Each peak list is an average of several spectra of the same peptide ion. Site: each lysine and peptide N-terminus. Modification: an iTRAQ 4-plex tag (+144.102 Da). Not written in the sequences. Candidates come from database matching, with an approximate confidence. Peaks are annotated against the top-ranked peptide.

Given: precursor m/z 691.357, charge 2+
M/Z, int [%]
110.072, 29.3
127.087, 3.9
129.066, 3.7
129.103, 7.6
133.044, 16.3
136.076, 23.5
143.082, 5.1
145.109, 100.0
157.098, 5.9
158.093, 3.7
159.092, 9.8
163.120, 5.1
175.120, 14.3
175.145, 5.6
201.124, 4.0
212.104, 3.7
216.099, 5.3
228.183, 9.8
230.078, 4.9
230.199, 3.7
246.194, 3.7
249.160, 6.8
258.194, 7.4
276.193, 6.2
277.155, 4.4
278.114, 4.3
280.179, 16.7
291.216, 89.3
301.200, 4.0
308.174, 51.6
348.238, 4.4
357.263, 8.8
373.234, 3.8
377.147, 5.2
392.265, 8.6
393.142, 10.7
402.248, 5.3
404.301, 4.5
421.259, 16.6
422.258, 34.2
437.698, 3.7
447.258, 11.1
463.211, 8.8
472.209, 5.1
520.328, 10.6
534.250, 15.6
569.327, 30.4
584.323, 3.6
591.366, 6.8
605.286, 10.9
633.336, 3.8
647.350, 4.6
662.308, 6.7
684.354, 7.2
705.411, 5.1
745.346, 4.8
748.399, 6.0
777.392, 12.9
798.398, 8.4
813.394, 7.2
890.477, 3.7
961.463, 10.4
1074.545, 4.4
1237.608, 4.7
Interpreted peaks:
291.216  y(1)
422.258  y(2)
569.327  y(3)
684.354  y(4)
798.398  y(5)
961.463  y(6)
1074.545  y(7)
308.174  b(1)
421.259  b(2)
584.323  b(3)
813.394  b(5)
280.179  a(1)
230.078  internal ND
249.160  internal IY-CO
277.155  internal IY
278.114  internal YN
377.147  internal NDF
393.142  internal YND
136.076  immonium Y
145.109  whole tag
Peptide: YIYNDFMK
Probability correct: 99%
PTMs: only the fixed ones
Chemical formula: C60[13C]6H96N12[15N]2O16S
Calculated monoisotopic mass: 1380.6991 Da
Backbone bonds with an ion: 7 of 7

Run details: The sample analysed here came from Plasmodium falciparum. Fragmented by HCD.